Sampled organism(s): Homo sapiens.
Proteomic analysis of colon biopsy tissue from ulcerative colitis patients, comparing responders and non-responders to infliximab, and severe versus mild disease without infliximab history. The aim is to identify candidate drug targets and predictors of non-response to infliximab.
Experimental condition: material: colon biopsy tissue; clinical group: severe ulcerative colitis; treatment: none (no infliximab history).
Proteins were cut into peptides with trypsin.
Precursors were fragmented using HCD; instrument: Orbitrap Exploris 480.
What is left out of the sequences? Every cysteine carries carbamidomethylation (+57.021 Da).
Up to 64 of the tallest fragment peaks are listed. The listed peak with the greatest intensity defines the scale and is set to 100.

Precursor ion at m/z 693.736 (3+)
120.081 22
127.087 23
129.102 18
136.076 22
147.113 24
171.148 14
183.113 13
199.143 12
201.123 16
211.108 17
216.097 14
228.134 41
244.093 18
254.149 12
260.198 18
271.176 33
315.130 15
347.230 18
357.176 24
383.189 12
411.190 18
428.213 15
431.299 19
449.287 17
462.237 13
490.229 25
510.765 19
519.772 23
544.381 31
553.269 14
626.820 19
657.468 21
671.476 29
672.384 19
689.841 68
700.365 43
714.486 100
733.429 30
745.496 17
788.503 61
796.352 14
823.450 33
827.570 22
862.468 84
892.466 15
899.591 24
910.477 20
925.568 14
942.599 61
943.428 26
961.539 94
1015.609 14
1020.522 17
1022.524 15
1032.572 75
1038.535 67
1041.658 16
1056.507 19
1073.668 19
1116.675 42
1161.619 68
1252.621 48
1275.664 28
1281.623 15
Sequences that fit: {"VVLHPNYSQVDIGLIK[Carbamyl]LK": "90%"}
Mods: carbamylation on K16
Chemical formula: C96H159N25O26
Calculated mass: 2078.1888 Da
Source protein: Haptoglobin (HP, P00738)
Order not shown by the fragments: L3-H4, P5-Y7
Marked peaks:
120.081 22 ?
127.087 23 ?
129.102 18 y1-H2O
136.076 22 Y immonium
147.113 24 y1
171.148 14 a2
183.113 13 ?
199.143 12 b2
201.123 16 ?
211.108 17 ?
216.097 14 ?
228.134 41 ?
244.093 18 ?
254.149 12 ?
260.198 18 y2
271.176 33 ?
315.130 15 ?
347.230 18 ?
357.176 24 ?
383.189 12 ?
411.190 18 ?
428.213 15 ?
431.299 19 y3
449.287 17 b4
462.237 13 ?
490.229 25 ?
510.765 19 b9-H2O++
519.772 23 b9++
544.381 31 y4
553.269 14 ?
626.820 19 b11++
657.468 21 y5
671.476 29 ?
672.384 19 ?
689.841 68 ?
700.365 43 ?
714.486 100 y6
733.429 30 ?
745.496 17 ?
788.503 61 ?
796.352 14 ?
823.450 33 b7
827.570 22 y7
862.468 84 ?
892.466 15 b8-H2O
899.591 24 ?
910.477 20 b8
925.568 14 y8-NH3
942.599 61 y8
943.428 26 ?
961.539 94 ?
1015.609 14 ?
1020.522 17 b9-H2O
1022.524 15 ?
1032.572 75 ?
1038.535 67 b9
1041.658 16 y9
1056.507 19 ?
1073.668 19 ?
1116.675 42 ?
1161.619 68 ?
1252.621 48 b11
1275.664 28 ?
1281.623 15 ?